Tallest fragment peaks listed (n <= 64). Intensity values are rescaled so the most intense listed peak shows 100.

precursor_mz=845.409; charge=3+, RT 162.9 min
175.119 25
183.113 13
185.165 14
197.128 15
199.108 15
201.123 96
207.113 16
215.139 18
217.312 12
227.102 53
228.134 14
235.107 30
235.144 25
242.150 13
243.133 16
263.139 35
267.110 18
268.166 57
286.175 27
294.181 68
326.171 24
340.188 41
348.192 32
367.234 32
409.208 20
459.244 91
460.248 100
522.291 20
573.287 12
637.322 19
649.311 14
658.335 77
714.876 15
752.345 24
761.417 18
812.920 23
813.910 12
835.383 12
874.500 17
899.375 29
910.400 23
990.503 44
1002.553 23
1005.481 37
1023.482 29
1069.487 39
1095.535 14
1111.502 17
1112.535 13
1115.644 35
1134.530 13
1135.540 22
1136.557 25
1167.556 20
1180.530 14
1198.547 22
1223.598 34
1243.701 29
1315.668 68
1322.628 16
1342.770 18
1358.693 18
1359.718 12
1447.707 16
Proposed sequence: TVLSANAEHTAQIEGLM(+15.99)DDIDFK
Match probability: 0.99
Close rivals: n/a
Theoretical neutral mass: 2533.2006 Da; Explained intensity: 25%; Organism: Danio rerio; Precursor neutral mass: 2533.205 Da
Fragment matches:
294.18 y2
409.21 y3
522.29 y4
637.32 y5
752.35 y6
899.38 y7
1069.49 y9
1167.56 y21++
201.12 b2
1095.54 b11
1223.60 b12
835.38 y7-CH4SO
1134.53 y10-CH4SO
1180.53 y10-H2O
183.11 b2-H2O
1447.71 b14-H2O

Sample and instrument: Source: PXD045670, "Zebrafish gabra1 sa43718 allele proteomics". Source organism: Danio rerio. Proteomics of whole brain homogenates from zebrafish larvae carrying the gabra1 sa43718 nonsense allele compared with wildtype siblings. Pools of nine brains per genotype with two biological replicates were analysed to find proteins with abnormal expression after loss of gabra1 function. Sample conditions: material: whole brain homogenate. Digestion was done with trypsin. Which instrument? Q Exactive.